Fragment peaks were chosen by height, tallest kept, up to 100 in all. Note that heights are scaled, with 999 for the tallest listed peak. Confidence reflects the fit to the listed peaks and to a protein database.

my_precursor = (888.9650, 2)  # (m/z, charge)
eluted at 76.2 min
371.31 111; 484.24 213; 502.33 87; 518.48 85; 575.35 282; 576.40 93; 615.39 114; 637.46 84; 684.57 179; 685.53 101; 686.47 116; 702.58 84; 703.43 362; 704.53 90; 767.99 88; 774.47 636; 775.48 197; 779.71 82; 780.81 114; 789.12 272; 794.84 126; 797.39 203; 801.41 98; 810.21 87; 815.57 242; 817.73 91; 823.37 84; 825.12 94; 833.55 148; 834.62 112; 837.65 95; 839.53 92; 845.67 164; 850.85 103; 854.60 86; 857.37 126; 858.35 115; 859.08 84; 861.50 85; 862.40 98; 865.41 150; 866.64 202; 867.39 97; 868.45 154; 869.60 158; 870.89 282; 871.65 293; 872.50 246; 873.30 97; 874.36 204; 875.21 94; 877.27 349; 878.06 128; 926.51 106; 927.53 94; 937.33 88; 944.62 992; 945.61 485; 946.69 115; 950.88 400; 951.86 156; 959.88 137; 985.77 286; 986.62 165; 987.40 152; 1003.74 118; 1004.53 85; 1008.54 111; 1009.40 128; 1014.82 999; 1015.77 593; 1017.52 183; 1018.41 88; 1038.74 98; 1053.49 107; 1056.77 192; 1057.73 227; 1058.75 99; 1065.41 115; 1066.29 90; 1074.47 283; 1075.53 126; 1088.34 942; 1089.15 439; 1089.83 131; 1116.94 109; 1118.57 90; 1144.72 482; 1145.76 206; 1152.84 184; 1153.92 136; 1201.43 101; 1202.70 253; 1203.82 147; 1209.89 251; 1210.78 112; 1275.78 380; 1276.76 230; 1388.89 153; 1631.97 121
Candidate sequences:
#1 SIMGIMSLGLAQGEELK [almost certain]
Modified residues: none
Elemental formula: C76H133N19O25S2
Calculated monoisotopic mass: 1775.9161 Da
Error: -0.4 ppm
Intensity explained: 35%
Bond coverage: 10 of 16
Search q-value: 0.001
Protein match: HPr family phosphocarrier protein (ptsH, A0A031WE44)
Protein's organism: Clostridioides difficile
Neutral mass: 1775.915 Da
Fragment annotation:
mz,ion
944.62,y9
774.47,y7
945.61,y9 13C
1144.72,y11
1275.78,y12
703.43,y6
575.35,y5
789.12,y15++
1202.70,b12
815.57,b8-H2O
1276.76,y12 13C
1057.73,y10
484.24,b5-H2O
1145.76,y11 13C
775.48,y7 13C
845.67,y16++
1388.89,y13 or b14
833.55,b8
1203.82,b12 13C
1003.74,b10
615.39,b6-H2O
371.31,y3-H2O or b4-H2O
1058.75,y10 13C
576.40,y5 13C
704.53,y6 13C
502.33,b5
518.48,y4

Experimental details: Species: Clostridioides difficile 050-P50-2011. The sample: material: cells (cytoplasmic proteome); genotype: wild type; treatment: low iron; dose: 0.2 µM iron; time: exponential growth phase; medium: Clostridium difficile minimal medium (CDMM). The proteins had been digested by trypsin. Fragmentation: CID; instrument: LTQ Orbitrap Elite. Fragment m/z values are accurate only to about 0.5.